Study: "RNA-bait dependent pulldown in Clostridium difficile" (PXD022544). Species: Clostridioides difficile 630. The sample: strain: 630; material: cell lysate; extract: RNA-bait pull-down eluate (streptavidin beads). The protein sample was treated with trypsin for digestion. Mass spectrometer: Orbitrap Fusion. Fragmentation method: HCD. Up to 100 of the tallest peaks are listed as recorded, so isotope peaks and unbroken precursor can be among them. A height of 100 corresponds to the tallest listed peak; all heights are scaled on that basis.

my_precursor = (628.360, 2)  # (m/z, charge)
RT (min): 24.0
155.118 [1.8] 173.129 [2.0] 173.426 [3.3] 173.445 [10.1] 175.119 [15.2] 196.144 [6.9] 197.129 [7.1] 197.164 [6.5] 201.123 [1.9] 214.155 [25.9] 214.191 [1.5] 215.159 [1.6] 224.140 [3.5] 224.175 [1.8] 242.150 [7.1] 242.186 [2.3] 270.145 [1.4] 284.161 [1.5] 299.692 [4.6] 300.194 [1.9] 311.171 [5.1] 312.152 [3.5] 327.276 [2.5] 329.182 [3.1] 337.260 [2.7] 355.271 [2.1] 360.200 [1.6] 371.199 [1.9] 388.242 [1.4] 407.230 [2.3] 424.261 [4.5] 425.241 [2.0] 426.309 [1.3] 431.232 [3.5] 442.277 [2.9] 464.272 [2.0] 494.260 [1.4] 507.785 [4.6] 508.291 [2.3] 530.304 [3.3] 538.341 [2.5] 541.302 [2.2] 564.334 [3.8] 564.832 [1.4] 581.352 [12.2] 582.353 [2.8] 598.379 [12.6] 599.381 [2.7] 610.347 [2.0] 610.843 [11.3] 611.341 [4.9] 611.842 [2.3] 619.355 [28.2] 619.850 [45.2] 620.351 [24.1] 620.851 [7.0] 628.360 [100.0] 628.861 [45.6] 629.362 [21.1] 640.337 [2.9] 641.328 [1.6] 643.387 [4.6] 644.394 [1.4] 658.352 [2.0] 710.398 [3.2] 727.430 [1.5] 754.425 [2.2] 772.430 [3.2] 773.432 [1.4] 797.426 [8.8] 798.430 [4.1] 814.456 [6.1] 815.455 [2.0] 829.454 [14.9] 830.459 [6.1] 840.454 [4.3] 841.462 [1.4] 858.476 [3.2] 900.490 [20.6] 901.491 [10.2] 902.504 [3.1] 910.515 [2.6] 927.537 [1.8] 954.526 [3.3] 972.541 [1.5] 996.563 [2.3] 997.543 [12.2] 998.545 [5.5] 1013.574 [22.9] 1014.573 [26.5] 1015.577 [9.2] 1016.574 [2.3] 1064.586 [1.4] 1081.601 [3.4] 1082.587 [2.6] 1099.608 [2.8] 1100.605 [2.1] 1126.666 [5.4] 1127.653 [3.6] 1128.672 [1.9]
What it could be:
- QISLSEPIGRR	99%
Mods: none
Molecular formula: C53H94N18O17
Calculated monoisotopic mass: 1254.7044 Da
Intensity explained: 68%
Cleavages seen: 7 of 10
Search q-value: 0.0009
Taxon: Clostridioides difficile
Measured neutral mass: 1254.705 Da
Order not fixed by the main ion series: S5-E6, P7-I8, G9-R10
Identified fragments:
173.129  IS-CO internal
175.119  y1+
201.123  IS internal
214.155  a2+
215.159  a2+ iso1
224.140  b2-H2O+
242.150  b2+
299.692  y5++
300.194  y5++ iso1
311.171  b3-H2O+
312.152  b3-NH3+
329.182  b3+
388.242  y3+
425.241  b4-NH3+
464.272  y8++
507.785  y9++
508.291  y9++ iso1
541.302  b10++
564.334  y10++
564.832  y10++ iso1
581.352  y5-NH3+
582.353  y5-NH3+ iso1
598.379  y5+
599.381  y5+ iso1
619.355  parent-H2O++
619.850  parent-NH3++
620.351  parent-NH3++ iso1
620.851  parent-NH3++ iso2
628.360  parent++
628.861  parent++ iso1
629.362  parent++ iso2
710.398  y6-NH3+
797.426  y7-NH3+
798.430  y7-NH3+ iso1
814.456  y7+
815.455  y7+ iso1
910.515  y8-NH3+
927.537  y8+
996.563  y9-H2O+
997.543  y9-NH3+
998.545  y9-NH3+ iso1
1014.573  y9+
1015.577  y9+ iso1
1016.574  y9+ iso2
1081.601  b10+
1127.653  y10+
Probably co-isolated: KIIAGELVAGGAR, charge 2, m/z 627.88; its peaks: b2+ 242.186, b3+ 355.271, y4+ 360.200, b4+ 426.309, y6+ 530.304, y7+ 643.387, y8+ 772.430, y9+ 829.454, y10+ 900.490, y11+ 1013.574